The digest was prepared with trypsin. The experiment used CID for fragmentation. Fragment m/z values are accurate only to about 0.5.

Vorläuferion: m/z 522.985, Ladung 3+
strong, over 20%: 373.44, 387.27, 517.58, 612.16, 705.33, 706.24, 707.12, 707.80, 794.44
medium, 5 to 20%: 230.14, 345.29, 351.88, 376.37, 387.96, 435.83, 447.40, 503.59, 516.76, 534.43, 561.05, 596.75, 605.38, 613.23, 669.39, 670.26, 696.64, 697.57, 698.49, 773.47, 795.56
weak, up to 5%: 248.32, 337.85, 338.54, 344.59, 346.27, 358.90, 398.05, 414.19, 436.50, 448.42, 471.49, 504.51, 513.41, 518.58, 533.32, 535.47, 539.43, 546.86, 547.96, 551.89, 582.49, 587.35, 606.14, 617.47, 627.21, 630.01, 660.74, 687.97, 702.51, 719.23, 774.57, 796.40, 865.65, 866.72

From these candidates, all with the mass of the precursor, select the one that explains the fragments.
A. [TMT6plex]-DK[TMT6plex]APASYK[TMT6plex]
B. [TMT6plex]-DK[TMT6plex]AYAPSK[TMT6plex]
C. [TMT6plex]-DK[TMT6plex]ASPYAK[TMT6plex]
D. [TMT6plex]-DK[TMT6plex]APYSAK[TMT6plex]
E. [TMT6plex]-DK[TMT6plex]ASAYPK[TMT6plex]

D
The counts of b and y ions that match are 15 for A, 12 for B, 14 for C, 17 for D and 13 for E.

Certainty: very strong
Assignments:
y1 376.37
y2 447.40
y3 534.43
y4 697.57
y5 794.44
y6 865.65
y7++ 612.16
b1 345.29
b2 702.51
b2++ 351.88
b3 773.47
b3++ 387.27
b4++ 435.83
b5++ 517.58
b6++ 561.05
b7++ 596.75
b6-H2O++ 551.89
y2 isotope 448.42
y3 isotope 535.47
y4 isotope 698.49
b3 isotope 774.57
y5 isotope 795.56
y6 isotope 866.72